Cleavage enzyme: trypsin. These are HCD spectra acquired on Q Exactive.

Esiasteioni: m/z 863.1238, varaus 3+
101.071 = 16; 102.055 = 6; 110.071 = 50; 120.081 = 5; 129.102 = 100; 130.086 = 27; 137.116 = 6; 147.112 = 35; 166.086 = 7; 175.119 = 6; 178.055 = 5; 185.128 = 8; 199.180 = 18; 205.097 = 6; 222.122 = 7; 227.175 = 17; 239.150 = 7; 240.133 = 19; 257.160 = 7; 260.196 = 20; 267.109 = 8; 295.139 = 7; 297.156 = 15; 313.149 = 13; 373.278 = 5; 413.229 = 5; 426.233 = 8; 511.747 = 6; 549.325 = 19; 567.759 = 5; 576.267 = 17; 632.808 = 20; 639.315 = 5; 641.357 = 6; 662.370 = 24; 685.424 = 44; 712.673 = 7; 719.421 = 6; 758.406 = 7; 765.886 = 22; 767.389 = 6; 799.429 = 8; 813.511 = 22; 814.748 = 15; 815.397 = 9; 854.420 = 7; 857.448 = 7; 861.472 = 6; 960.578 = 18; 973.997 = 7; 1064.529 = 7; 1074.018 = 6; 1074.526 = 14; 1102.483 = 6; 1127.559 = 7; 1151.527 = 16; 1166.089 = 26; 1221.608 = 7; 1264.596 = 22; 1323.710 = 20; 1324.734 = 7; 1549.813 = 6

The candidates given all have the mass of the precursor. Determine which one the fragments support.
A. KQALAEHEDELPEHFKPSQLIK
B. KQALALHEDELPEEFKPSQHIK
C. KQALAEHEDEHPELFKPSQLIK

KQALAEHEDELPEHFKPSQLIK, listed as A. For the b and y ions, the match counts are 17 for A, 4 for B and 13 for C.

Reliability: near certain, 99%
Annotated peaks: 101.071 = imm(Q) | 102.055 = imm(E) | 110.071 = imm(H) | 120.081 = b2-H2O^2 | 129.102 = y1-H2O | 130.086 = y1-NH3 | 147.112 = y1 | 185.128 = internal AL | 199.180 = internal LI-CO | 227.175 = internal LI | 239.150 = b2-H2O | 240.133 = b2-NH3 | 257.160 = b2 | 260.196 = y2 | 267.109 = internal EH | 295.139 = internal PSQ-H2O | 313.149 = internal PSQ | 373.278 = y3 | 413.229 = internal HFK | 426.233 = internal PSQL | 511.747 = b9^2 | 549.325 = y9^2 | 567.759 = b10-NH3^2 | 576.267 = b10^2 | 632.808 = b11^2 | 641.357 = b6 | 662.370 = y11^2 | 685.424 = y6 | 813.511 = y7 | 857.448 = prec-NH3^3 | 960.578 = y8 | 973.997 = y16^2 | 1151.527 = b10 | 1166.089 = y20^2 | 1221.608 = y21-NH3^2 | 1264.596 = b11